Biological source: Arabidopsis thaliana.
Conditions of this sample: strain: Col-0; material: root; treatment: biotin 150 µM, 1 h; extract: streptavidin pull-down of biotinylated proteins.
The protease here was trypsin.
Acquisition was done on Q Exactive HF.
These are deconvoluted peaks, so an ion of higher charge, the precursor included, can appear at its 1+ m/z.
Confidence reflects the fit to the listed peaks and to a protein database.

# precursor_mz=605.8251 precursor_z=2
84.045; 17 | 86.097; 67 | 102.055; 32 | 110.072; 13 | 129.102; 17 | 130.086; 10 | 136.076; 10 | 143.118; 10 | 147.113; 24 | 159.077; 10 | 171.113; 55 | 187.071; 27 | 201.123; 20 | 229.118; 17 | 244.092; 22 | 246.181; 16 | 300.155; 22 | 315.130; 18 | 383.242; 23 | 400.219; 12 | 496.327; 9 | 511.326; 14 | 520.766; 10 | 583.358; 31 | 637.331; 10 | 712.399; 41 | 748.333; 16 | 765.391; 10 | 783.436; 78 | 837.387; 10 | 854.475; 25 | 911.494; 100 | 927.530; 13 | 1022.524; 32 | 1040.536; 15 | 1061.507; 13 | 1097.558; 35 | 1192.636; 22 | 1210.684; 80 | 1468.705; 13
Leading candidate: LGEGAAESLHVK
Chance of being right: 0.99
Mods: none
Elemental formula: C52H87N15O18
Mass error: +0.2 ppm
Precursor neutral mass: 1209.636 Da
Order not shown by the fragments: none
Fragment matches:
imm E-H2O	84.05
imm L/I	86.10
imm E	102.06
imm H	110.07
y(1)-H2O	129.10
y(1)-NH3	130.09
a(2)	143.12
y(1)	147.11
int. GE-CO	159.08
b(2)	171.11
int. GE	187.07
int. SL	201.12
int. GEG	244.09
y(2)	246.18
b(3)	300.16
int. GEGA	315.13
y(3)	383.24
y(4)	496.33
y(5)	583.36
y(6)	712.40
y(7)	783.44
y(8)	854.48
y(9)	911.49
y(10)-H2O	1022.52
y(10)	1040.54
y(11)	1097.56